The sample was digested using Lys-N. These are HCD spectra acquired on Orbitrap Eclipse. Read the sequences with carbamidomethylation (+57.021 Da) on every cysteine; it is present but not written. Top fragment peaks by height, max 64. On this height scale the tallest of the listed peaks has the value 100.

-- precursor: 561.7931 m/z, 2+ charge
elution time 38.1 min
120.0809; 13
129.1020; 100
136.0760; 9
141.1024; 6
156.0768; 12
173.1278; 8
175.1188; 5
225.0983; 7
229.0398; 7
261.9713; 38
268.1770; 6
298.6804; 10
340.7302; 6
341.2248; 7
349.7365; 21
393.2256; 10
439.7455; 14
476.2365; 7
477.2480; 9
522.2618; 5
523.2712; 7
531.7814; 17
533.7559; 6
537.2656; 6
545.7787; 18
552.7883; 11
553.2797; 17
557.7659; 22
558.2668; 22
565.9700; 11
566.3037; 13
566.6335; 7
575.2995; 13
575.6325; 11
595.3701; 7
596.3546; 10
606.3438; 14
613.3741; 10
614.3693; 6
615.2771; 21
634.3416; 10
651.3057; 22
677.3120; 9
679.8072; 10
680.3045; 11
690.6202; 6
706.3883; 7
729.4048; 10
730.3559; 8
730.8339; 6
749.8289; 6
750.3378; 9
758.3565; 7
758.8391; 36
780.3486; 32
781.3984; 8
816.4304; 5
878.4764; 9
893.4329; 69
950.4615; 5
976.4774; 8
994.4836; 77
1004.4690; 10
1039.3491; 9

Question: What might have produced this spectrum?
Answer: KTLEEEFAR - secure

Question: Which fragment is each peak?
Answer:
ion	m/z
y8	994.4836
y7	893.4329
y6	780.3486
y5	651.3057
precursor-NH3(2+)	553.2797
imm. F	120.0809
precursor-H2O(2+)	552.7883
y3	393.2256
y8-H2O	976.4774
b6	730.3559
y4	522.2618
y1	175.1188

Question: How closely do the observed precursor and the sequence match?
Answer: Theoretical m/z 561.7931; mass error 0.0 ppm.